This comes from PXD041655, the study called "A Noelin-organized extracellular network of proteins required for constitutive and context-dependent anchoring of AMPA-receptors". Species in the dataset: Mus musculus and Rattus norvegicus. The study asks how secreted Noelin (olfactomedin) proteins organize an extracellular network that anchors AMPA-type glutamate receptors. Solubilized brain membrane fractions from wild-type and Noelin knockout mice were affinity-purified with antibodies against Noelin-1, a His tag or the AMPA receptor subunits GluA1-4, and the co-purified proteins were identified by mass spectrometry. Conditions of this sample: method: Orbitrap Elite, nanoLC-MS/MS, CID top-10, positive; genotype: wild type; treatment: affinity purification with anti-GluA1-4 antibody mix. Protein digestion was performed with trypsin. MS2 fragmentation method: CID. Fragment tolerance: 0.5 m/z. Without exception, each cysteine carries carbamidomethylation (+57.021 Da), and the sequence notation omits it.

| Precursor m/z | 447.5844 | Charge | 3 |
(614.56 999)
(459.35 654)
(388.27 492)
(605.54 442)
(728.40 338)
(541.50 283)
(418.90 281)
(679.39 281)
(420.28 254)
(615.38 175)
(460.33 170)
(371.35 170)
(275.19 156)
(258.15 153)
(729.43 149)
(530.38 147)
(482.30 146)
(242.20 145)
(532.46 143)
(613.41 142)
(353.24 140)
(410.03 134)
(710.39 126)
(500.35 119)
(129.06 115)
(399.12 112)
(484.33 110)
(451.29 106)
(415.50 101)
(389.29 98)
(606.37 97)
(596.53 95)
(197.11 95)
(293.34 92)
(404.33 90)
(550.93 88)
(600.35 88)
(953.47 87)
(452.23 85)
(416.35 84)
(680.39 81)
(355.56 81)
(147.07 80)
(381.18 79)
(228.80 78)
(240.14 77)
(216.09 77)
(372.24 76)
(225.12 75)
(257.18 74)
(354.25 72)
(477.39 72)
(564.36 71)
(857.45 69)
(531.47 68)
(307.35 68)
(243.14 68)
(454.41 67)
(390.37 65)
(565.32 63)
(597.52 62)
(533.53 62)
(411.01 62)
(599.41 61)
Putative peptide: LKELEES[Dehydrated]AAIQK
Est. probability: 45%
Next best: LKELEE[Dehydrated]SAAIQK (confidence 40%)
Localization is not certain.
Taxon: Mus musculus; Neutral mass: 1339.731 Da
Peak annotations for the first candidate: y1 +K 147.07 | y2 +Q 275.19 | y3 +I 388.27 | y4 +A 459.35 | y5 +A 530.38 | y6 +S[Dehydrated] 599.41 | y7 +E 728.40 | y8 +E 857.45 | y11²⁺ +KEL 614.56 | b2 +LK 242.20 | b4 +EL 484.33 | b5 +E 613.41 | b5²⁺ 307.35 | b9 953.47 | y2-H2O 257.18 | y2-NH3 258.15 | y7-H2O 710.39 | y8-H2O²⁺ 420.28 | y10-H2O²⁺ 541.50 | y11-H2O²⁺ 605.54 | b2-NH3 225.12 | b3-H2O 353.24 | y3 iso1 389.29 | y4 iso1 460.33 | y5 iso1 531.47 | y7 iso1 729.43